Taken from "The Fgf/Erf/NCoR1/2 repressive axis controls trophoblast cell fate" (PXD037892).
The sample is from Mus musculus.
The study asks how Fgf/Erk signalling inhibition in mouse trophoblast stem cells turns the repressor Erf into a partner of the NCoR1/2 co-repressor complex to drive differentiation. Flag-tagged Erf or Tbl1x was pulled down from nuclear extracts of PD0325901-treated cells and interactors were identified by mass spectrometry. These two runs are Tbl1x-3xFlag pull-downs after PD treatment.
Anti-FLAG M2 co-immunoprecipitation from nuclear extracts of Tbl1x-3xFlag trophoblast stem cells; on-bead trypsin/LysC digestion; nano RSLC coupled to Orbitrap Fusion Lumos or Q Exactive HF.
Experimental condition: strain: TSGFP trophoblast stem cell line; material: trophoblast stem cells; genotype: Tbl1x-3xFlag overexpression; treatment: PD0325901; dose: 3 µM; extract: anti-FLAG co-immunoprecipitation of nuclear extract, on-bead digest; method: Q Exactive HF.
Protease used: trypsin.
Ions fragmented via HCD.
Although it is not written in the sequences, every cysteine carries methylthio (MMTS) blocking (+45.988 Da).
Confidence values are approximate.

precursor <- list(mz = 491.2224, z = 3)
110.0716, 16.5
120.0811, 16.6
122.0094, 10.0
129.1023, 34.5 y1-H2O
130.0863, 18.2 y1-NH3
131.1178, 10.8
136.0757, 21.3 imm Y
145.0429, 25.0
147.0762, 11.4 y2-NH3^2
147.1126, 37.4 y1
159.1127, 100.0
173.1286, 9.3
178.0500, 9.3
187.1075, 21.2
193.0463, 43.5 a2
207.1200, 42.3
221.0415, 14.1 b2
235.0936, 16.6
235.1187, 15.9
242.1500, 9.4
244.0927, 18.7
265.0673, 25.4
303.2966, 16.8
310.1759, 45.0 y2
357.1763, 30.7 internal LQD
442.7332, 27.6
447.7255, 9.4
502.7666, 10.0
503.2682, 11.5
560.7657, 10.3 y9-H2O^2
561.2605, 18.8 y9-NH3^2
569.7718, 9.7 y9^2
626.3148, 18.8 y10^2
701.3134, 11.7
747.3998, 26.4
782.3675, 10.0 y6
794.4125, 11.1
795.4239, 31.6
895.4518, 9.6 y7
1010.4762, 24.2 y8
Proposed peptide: ACLQDINKDDYK, 99%
PTMs: only the fixed ones
Chemical formula: C61H98N16O22S2
Matched intensity: 42%
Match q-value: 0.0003
Organism: Mus musculus
Precursor neutral mass: 1470.645 Da
Order taken from the database: A1-C2, N7-D10